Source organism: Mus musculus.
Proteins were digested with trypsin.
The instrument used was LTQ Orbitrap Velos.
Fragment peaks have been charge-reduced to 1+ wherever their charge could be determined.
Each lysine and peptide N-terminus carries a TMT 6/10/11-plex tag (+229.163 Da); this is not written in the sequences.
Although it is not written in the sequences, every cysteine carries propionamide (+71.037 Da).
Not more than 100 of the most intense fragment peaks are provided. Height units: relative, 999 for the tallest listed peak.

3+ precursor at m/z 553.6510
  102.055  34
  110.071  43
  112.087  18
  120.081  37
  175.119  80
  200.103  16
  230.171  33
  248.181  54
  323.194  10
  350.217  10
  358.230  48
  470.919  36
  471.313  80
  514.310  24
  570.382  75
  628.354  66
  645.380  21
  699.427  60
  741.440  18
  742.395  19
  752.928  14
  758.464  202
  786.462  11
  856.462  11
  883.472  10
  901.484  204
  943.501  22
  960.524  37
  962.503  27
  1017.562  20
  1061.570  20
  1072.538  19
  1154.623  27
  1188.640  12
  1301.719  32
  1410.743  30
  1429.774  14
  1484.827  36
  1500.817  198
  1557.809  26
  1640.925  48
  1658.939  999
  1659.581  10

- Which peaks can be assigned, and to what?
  {"102.06": "imm. E", "112.09": "imm. R-NH3", "175.12": "y1", "230.17": "intact tag", "323.19": "y5++", "358.23": "b1", "471.31": "b2", "514.31": "y4-NH3", "570.38": "b3", "628.35": "y5-NH3", "645.38": "y5", "699.43": "b4", "741.44": "y6-NH3", "758.46": "y6", "786.46": "b5", "856.46": "y7-NH3", "883.47": "b6-H2O", "901.48": "b6", "943.50": "y8-NH3", "960.52": "y8", "1072.54": "y9-NH3", "1188.64": "y10", "1301.72": "y11", "1484.83": "b11", "1658.94": "precursor"}

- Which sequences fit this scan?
  QLVESDINSLRR (prob. 0.99)

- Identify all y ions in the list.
  y1, y5, y6, y8, y10 and y11.